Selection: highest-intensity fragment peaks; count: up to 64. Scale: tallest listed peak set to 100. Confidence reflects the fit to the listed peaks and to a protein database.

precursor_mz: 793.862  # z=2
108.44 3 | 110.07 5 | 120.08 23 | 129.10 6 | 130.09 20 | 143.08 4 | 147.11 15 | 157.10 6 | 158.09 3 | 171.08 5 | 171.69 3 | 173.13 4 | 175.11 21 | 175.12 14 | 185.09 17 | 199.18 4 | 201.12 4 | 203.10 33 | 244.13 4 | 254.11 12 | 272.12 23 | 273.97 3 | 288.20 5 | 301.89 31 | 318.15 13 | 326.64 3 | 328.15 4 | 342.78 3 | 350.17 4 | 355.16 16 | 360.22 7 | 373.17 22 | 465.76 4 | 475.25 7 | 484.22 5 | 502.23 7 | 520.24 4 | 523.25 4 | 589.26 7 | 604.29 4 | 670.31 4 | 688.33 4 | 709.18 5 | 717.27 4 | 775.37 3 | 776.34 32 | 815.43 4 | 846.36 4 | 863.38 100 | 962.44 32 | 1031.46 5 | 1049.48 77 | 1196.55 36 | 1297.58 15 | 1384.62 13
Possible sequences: {"TTSTFSVSGDEDNVK": 0.99}
Mods: none
Formula: C65H103N17O29
Calculated mass: 1585.7108 Da
Share of listed intensity explained: 70%
From protein: Exophilin-5 (EXPH5, Q8NEV8)
Taxon: Homo sapiens
Precursor neutral mass: 1585.709 Da
Order not shown by the fragments: S3-T4, G9-D10, N13-V14
Identified fragments: 120.08 (Imm-F); 129.10 (y1-H2O); 130.09 (y1-NH3); 147.11 (y1); 175.11 (a2); 185.09 (b2-H2O); 203.10 (b2); 244.13 (internal VSG); 272.12 (b3-H2O); 360.22 (y3); 373.17 (b4-H2O); 475.25 (y4); 520.24 (b5-H2O); 604.29 (y5); 776.34 (y7); 846.36 (y8-NH3); 863.38 (y8); 962.44 (y9); 1031.46 (y10-H2O); 1049.48 (y10); 1196.55 (y11); 1384.62 (y13)

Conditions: Biological source: Homo sapiens. Sample details: material: saliva; clinical group: healthy; fraction: 4. Digestion enzyme: trypsin. Fragmentation type: HCD.